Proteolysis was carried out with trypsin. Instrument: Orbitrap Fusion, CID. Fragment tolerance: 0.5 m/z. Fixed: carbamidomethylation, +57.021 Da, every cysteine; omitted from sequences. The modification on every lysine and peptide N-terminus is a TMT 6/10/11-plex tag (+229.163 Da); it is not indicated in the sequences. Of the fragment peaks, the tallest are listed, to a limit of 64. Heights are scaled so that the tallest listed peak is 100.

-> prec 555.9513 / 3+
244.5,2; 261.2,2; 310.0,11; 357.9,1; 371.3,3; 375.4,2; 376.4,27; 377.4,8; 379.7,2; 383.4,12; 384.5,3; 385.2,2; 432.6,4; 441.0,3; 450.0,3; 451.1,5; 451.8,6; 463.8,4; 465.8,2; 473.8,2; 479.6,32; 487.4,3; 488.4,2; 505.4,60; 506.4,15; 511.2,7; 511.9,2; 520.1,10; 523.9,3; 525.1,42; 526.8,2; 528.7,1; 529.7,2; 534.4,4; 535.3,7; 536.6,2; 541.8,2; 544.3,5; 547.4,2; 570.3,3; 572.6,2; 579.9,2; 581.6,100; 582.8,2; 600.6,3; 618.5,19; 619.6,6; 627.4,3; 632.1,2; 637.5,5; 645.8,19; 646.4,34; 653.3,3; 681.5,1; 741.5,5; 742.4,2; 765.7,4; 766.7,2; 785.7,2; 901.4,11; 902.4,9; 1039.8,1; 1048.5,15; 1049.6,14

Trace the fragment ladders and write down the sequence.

For the precursor at m/z 555.9513 in charge state 3+, the neutral mass is 1664.832 Da.

Beginning at water plus a proton (19.018), read the y ions from the C-terminus:
y1 376.4: +357.4 = K(+229.16)
y2 505.4: +129.0 = E
y3 618.5: +113.1 = L/I
y4 765.7: +147.2 = F
Going from the last y ion to the whole peptide (MH+): 900.1 = a gap, not read here

The b series goes from the N-terminus, and its starting value is a proton (1.007):
b? 627.4: +626.4 = a gap, not read here
b? 741.5: +114.1 = possibly N, or G + G
b? 901.4: +159.9 = C(+57.02)
b? 1048.5: +147.1 = F
Going from the last b ion to the whole peptide (MH+ minus water): 599.3 = a gap, not read here

That gives (626.4 Da)(114.1 Da)CFLEK; these steps do not settle the rest. Each L may be isoleucine.

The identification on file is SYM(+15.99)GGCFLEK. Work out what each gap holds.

(+229.16)-SYM(+15.99) accounts for the 626.4 gap (calc. 626.294).
GG accounts for the 114.1 gap (calc. 114.043).
The peptide's calculated mass is 1664.831 Da.

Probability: 99%
Assignments:
mz,ion
376.4,y1
505.4,y2
618.5,y3
310.0,y3^2
765.7,y4
383.4,y4^2
520.1,y7^2
627.4,b3
741.5,b5
371.3,b5^2
901.4,b6
1048.5,b7
525.1,b7^2
581.6,b8^2
645.8,b9^2
487.4,y2-H2O
600.6,y3-H2O
377.4,y1 iso1
506.4,y2 iso1
619.6,y3 iso1
742.4,b5 iso1
766.7,y4 iso1